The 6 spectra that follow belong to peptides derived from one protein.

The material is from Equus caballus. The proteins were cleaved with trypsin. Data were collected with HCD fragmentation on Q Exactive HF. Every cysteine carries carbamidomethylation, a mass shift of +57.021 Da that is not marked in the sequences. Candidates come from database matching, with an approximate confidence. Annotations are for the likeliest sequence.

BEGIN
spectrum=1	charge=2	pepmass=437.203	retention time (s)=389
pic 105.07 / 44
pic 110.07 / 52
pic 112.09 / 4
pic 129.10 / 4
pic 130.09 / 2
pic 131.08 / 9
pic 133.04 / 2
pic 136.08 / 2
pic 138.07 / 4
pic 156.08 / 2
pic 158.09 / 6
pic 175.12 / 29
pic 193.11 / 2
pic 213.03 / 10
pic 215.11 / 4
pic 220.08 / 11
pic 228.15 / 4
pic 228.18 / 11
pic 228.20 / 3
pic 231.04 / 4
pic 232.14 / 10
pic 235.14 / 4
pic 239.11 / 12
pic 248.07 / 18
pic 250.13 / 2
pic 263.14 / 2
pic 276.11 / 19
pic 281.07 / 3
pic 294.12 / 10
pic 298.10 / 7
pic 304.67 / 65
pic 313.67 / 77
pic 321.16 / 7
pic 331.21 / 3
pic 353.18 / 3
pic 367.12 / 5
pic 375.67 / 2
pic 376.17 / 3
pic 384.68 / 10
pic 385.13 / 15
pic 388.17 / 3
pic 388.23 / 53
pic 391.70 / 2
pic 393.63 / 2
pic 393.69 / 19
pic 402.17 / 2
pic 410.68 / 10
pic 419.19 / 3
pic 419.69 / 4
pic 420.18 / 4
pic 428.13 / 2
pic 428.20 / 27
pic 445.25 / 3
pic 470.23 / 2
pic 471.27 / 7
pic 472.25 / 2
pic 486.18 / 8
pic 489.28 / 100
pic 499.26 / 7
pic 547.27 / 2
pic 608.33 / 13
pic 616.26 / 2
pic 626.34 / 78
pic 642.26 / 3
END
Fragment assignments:
  175.12 y1
  232.14 y2
  331.21 y3
  388.23 y4
  489.28 y5
  626.34 y6
  313.67 y6^2
  393.69 y7^2
  248.07 b2
  385.13 b3
  486.18 b4
  642.26 b6
  158.09 y1-17
  215.11 y2-17
  471.27 y5-18
  472.25 y5-17
  608.33 y6-18
  304.67 y6-18^2
  384.68 y7-18^2
  367.12 b3-18
  220.08 a2
  428.20 parent-18^2
  239.11 int HT
  298.10 int CH
  110.07 Imm-H
  112.09 Imm-R-17
  133.04 Imm-C(cam)
Shortlist:
1. SCHTGVGR (confidence 0.99)

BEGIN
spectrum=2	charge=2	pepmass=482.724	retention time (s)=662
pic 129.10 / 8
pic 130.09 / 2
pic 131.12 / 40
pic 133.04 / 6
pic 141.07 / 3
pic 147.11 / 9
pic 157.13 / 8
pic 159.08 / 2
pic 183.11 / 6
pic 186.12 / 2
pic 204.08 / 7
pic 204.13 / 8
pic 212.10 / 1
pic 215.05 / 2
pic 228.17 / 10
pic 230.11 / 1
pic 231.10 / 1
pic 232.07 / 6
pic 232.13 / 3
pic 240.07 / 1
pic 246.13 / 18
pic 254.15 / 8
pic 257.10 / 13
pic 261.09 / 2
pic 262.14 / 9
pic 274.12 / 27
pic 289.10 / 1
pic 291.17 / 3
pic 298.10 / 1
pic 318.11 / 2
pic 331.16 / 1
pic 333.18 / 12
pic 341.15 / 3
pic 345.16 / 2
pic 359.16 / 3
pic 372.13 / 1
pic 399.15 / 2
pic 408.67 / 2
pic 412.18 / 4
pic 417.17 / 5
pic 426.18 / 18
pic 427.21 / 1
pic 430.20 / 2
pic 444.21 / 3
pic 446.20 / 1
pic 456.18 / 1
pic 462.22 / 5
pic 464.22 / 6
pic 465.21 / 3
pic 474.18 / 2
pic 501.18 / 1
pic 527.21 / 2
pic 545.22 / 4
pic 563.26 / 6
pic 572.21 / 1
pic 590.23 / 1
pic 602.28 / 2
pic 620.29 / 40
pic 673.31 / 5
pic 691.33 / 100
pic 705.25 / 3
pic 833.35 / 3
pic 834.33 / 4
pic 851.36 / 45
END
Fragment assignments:
  147.11 y1
  262.14 y2
  333.18 y3
  462.22 y4
  563.26 y5
  620.29 y6
  691.33 y7
  851.36 y8
  426.18 y8^2
  274.12 b2
  345.16 b3
  129.10 y1-18
  130.09 y1-17
  444.21 y4-18
  602.28 y6-18
  673.31 y7-18
  833.35 y8-18
  834.33 y8-17
  246.13 a2
  141.07 int GT-18
  159.08 int GT
  204.08 int CA-28
  212.10 int AGT-18
  230.11 int AGT
  231.10 int TE
  232.07 int CA
  289.10 int CAG
  359.16 int AGTE
  133.04 Imm-C(cam)
Shortlist:
1. LCAGTEADK (confidence 0.99)

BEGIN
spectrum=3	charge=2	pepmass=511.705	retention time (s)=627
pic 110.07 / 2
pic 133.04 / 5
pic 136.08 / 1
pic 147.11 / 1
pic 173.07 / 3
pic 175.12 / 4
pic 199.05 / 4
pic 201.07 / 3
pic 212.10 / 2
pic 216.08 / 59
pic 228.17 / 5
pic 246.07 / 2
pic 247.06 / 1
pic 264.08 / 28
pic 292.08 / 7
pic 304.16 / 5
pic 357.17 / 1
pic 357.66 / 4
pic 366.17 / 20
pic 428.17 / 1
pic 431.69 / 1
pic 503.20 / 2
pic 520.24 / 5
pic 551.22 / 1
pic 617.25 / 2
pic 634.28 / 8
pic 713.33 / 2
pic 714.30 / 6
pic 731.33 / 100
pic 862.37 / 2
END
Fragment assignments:
  175.12 y1
  304.16 y2
  520.24 y4
  634.28 y5
  731.33 y6
  366.17 y6^2
  862.37 y7
  431.69 y7^2
  292.08 b2
  617.25 y5-17
  714.30 y6-17
  357.17 y6-18^2
  357.66 y6-17^2
  133.04 a1
  264.08 a2
  212.10 int PN
  428.17 int PNSE
Shortlist:
1. CMPNSEER (confidence 0.99)

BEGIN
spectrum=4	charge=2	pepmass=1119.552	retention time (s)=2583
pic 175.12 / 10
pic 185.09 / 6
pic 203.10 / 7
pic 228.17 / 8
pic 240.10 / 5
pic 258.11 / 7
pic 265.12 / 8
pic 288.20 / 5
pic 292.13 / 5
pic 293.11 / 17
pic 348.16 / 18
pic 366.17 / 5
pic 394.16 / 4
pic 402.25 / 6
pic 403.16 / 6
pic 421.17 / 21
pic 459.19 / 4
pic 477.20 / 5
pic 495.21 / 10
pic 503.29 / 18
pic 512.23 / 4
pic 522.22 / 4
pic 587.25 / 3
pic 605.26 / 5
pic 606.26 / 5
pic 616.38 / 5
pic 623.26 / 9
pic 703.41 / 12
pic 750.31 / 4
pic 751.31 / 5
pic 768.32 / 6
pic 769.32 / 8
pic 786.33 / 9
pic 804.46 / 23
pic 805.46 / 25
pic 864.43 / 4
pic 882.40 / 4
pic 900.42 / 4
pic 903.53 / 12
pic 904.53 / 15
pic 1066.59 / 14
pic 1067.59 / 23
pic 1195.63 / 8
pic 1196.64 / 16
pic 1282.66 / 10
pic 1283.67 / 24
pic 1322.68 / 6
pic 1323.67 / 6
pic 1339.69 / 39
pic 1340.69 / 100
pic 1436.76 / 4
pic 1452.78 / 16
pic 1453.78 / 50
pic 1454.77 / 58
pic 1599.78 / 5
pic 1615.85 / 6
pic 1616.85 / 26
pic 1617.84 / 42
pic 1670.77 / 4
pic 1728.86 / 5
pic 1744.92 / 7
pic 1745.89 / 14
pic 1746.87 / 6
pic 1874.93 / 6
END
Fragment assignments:
  175.12 y1
  288.20 y2
  402.25 y3
  503.29 y4
  616.38 y5
  703.41 y6
  804.46 y7
  903.53 y8
  1066.59 y9
  1195.63 y10
  1282.66 y11
  1339.69 y12
  1452.78 y13
  203.10 b2
  366.17 b3
  495.21 b4
  623.26 b5
  786.33 b6
  185.09 b2-18
  348.16 b3-18
  477.20 b4-18
  605.26 b5-18
  768.32 b6-18
  394.16 int TYE
  403.16 int YEQ-18
  421.17 int YEQ
Shortlist:
1. TTYEQYLGSEYVTSITNLR (confidence 0.99)

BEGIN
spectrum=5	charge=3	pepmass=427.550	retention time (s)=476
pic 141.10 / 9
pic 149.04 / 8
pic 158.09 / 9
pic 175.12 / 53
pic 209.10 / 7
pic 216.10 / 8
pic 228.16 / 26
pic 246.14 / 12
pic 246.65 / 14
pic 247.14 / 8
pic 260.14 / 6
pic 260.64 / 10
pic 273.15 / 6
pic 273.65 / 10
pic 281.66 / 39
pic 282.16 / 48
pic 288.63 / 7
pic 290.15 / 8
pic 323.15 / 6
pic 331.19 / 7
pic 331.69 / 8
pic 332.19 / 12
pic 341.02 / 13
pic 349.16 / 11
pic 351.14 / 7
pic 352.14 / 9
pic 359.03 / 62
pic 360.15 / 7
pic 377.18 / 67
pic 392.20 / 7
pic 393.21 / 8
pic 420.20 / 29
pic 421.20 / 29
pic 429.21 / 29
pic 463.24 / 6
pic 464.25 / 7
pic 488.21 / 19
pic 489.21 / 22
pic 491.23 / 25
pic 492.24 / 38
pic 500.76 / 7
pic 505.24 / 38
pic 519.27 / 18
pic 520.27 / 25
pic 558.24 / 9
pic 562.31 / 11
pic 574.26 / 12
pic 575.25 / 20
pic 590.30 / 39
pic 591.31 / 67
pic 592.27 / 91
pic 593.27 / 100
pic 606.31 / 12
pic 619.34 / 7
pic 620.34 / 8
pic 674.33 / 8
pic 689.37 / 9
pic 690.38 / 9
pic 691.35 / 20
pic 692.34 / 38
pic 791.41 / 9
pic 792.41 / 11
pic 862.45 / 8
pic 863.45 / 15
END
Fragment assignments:
  175.12 y1
  290.15 y2
  377.18 y3
  505.24 y4
  592.27 y5
  691.35 y6
  420.20 b4
  491.23 b5
  590.30 b6
  689.37 b7
  158.09 y1-17
  360.15 y3-17
  488.21 y4-17
  574.26 y5-18
  575.25 y5-17
  141.10 a2
  392.20 a4
  463.24 a5
  562.31 a6
  323.15 int NHA
  349.16 int PNH
  519.27 int PNHAV
Shortlist:
1. APNHAVVSQSDR (confidence 0.99)

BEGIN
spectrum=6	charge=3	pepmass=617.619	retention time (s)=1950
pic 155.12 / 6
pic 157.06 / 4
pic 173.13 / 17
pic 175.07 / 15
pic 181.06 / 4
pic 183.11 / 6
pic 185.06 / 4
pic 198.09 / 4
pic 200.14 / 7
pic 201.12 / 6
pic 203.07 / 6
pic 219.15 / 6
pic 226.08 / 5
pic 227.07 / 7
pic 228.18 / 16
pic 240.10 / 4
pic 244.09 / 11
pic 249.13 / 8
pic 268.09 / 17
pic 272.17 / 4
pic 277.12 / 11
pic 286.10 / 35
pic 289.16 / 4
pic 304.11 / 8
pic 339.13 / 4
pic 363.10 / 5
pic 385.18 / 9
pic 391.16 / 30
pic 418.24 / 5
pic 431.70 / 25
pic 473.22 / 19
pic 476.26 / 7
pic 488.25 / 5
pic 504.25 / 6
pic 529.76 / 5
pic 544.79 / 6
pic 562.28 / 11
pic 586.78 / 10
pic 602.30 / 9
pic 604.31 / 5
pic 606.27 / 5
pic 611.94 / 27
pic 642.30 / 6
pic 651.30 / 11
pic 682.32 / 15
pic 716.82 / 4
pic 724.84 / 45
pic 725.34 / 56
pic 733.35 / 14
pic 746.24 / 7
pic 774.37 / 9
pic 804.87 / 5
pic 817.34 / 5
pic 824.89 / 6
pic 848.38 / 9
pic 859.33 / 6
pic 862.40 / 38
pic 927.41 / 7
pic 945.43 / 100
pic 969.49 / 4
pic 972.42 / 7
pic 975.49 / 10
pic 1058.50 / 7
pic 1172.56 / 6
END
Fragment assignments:
  418.24 y3
  604.31 y5
  733.35 y6
  848.38 y7
  945.43 y8
  473.22 y8^2
  1058.50 y9
  529.76 y9^2
  1172.56 y10
  586.78 y10^2
  651.30 y11^2
  724.84 y12^2
  774.37 y13^2
  824.89 y14^2
  203.07 b2
  304.11 b3
  927.41 y8-18
  642.30 y11-18^2
  185.06 b2-18
  286.10 b3-18
  175.07 a2
  611.94 parent-17^3
  173.13 int TV-28
  183.11 int TV-18
  201.12 int TV
  249.13 int FE-28
  277.12 int FE
  391.16 int FEN
  504.25 int FENL
Shortlist:
1. DSTVFENLPDEADRDK (confidence 0.99)
Probably co-isolated: QDGTSCDLIHYCLGGR/3 at m/z 617.94, with b2 244.09, y3 289.16, y5 562.28, y6 725.34, y7 862.40, y8 975.49

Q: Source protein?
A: Lactotransferrin (LTF, O77811).

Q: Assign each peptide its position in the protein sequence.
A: LCAGTEADK (178-186), DSTVFENLPDEADRDK (217-232), SCHTGVGR (462-469), CMPNSEER (521-528), APNHAVVSQSDR (598-609), TTYEQYLGSEYVTSITNLR (661-679).

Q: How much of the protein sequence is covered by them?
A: The sequence coverage is 72 of 695 residues, equal to 10%.